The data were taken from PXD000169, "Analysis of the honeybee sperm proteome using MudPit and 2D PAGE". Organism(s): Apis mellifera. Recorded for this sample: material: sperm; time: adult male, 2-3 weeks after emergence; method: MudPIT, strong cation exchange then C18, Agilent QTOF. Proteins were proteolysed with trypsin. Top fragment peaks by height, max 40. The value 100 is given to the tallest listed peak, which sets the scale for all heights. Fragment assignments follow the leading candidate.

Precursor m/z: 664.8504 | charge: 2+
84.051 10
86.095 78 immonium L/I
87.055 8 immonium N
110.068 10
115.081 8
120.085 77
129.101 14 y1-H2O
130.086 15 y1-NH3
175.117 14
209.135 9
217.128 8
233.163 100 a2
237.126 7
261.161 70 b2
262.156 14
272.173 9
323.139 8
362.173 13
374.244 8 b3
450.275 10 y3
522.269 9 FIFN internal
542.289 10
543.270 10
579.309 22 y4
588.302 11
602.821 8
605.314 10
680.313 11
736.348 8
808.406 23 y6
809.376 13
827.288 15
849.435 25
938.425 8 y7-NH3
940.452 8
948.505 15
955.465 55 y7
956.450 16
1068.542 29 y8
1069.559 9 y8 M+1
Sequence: LFIFNDEFRK (near certain, 99%)
Modified residues: none | Molecular formula: C64H93N15O16 | Monoisotopic mass: 1327.6925 Da | Bonds covered: 5 of 9 | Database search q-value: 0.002 | From protein: Multiple inositol polyphosphate phosphatase 1 (100578307, A0A7M7G9X0) | Location: 224-233 | Observed mass: 1327.686 Da | Cleavage: one end was not made by the enzyme | Order taken from the database: L1-F2, N5-D6, F8-K10